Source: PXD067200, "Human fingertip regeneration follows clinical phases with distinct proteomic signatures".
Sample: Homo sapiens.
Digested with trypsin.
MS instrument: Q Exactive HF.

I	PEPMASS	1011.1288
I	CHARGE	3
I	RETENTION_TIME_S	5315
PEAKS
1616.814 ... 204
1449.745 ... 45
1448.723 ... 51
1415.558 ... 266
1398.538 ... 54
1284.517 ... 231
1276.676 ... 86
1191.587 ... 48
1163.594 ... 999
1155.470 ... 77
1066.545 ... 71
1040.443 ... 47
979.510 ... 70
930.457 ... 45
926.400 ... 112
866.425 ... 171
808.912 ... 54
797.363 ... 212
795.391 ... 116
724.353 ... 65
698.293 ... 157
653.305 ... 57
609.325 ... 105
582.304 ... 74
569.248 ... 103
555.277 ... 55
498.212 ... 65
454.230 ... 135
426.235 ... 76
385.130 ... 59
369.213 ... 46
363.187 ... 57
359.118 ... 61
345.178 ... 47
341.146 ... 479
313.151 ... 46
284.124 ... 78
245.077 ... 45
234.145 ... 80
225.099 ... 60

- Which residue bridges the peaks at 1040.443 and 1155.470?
  gap=115.027; residue=aspartate (D); residue mass=115.027

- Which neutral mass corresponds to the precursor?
  Using (m/z − 1.00728) × 3, the mass is 3030.365 Da.

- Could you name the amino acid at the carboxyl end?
  It is lysine (K).

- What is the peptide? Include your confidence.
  {"SHC[+57.0215]IAEVENDEMPAD[+57.0215]LPSLAADFVESK": "probable"}

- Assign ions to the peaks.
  [(225.099, "b2"), (234.145, "y2"), (245.077, "internal DE"), (341.146, "internal PAD[+57.0215]"), (345.178, "y3-H2O"), (359.118, "internal END"), (363.187, "y3"), (369.213, "internal PSLA"), (385.130, "b3"), (454.230, "internal PAD[+57.0215]L"), (498.212, "b4"), (555.277, "internal PSLAAD"), (569.248, "b5"), (582.304, "y11++"), (609.325, "y5"), (698.293, "b6"), (724.353, "y6"), (795.391, "y7"), (797.363, "b7"), (808.912, "y15++"), (866.425, "y8"), (926.400, "b8"), (979.510, "y9"), (1040.443, "b9"), (1066.545, "y10"), (1155.470, "b10"), (1163.594, "y11"), (1276.676, "y12"), (1284.517, "b11"), (1398.538, "b12-NH3"), (1415.558, "b12"), (1448.723, "y13"), (1616.814, "y15")]

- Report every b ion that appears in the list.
  b2, b3, b4, b5, b6, b7, b8, b9, b10, b11 and b12.